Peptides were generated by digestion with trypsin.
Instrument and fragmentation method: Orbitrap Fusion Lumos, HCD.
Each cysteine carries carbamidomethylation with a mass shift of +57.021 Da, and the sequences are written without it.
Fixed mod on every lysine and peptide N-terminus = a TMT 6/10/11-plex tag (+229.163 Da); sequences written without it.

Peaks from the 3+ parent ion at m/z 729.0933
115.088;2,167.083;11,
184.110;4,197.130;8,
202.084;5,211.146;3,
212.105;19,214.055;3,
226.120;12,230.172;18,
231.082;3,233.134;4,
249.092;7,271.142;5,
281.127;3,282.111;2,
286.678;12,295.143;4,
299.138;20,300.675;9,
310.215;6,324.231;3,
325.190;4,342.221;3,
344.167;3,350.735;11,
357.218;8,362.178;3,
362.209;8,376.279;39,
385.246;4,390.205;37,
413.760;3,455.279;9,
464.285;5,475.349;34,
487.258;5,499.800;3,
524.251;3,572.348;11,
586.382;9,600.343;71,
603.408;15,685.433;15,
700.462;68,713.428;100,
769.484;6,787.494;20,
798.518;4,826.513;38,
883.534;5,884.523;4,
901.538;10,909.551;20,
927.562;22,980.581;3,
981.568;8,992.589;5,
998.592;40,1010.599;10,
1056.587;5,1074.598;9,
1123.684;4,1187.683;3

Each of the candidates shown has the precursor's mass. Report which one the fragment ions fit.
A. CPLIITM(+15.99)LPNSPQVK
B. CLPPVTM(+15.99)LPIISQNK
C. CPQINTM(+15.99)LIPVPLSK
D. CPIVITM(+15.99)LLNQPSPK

A, i.e. CPLIITM(+15.99)LPNSPQVK. The matched b and y ions number 17 for A, 3 for B, 3 for C and 4 for D.

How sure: 0.99
Fragment ions:
y1	376.279
y2	475.349
y3	603.408
y4	700.462
y4^2	350.735
y5	787.494
y6	901.538
y7	998.592
y7^2	499.800
b1	390.205
b2	487.258
b3	600.343
b4	713.428
b5	826.513
b6	927.562
b7	1074.598
b8	1187.683
y3-NH3	586.382
y4-NH3^2	342.221
y5-H2O	769.484
y5-H2O^2	385.246
y6-H2O	883.534
y7-H2O	980.581
y7-NH3	981.568
b6-H2O	909.551
b7-CH4SO	1010.599
b7-H2O	1056.587
b8-CH4SO	1123.684
a1	362.209
a3	572.348
a4	685.433
a5	798.518
int(PN-CO)	184.110
int(NS)	202.084
int(PL)	211.146
int(PN)	212.105
int(PQ)	226.120
int(TM(+15.99)-H2O)	231.082
int(TM(+15.99))	249.092
int(PNS-H2O)	281.127
int(PNS)	299.138
int(PLI)	324.231
int(LPN)	325.190
int(ITM(+15.99)-H2O)	344.167
int(ITM(+15.99))	362.178
int(PNSPQ)	524.251
whole tag	230.172